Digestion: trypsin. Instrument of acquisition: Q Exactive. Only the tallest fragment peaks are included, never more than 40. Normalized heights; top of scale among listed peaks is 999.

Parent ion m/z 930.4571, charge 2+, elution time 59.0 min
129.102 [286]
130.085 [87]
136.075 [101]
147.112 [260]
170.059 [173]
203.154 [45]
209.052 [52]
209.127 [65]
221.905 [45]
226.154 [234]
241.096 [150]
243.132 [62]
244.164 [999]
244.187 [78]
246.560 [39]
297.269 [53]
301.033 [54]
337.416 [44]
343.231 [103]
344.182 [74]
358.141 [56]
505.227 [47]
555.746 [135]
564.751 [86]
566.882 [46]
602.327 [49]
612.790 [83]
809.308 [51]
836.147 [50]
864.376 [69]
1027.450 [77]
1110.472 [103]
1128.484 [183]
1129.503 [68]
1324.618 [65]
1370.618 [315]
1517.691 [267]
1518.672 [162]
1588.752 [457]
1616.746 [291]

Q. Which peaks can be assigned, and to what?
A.
ion	m/z
y1 +K	147.112
y2 +P	244.164
y3 +V	343.231
b7	864.376
b8 +Y	1027.450
b9 +T	1128.484
b9²⁺	564.751
b11 +IE	1370.618
b12 +F	1517.691
b13 +V	1616.746
y1-H2O	129.102
y1-NH3	130.085
y2-H2O	226.154
y5-NH3	602.327
b8-H2O²⁺	505.227
b9-H2O	1110.472
b9-H2O²⁺	555.746
b10-NH3²⁺	612.790
a13	1588.752
int. IE	243.132
int. TIE	344.182
Y immonium	136.075

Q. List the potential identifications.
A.
#1 ETYRGQEYTIEFVPK	almost certain

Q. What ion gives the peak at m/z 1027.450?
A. The signal at m/z 1027.450 corresponds to b8, namely the first 8 residues (ETYRGQEY), charge 1+.

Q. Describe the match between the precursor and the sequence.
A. That is an error of -5.6 ppm, since the calculated m/z is 930.4623.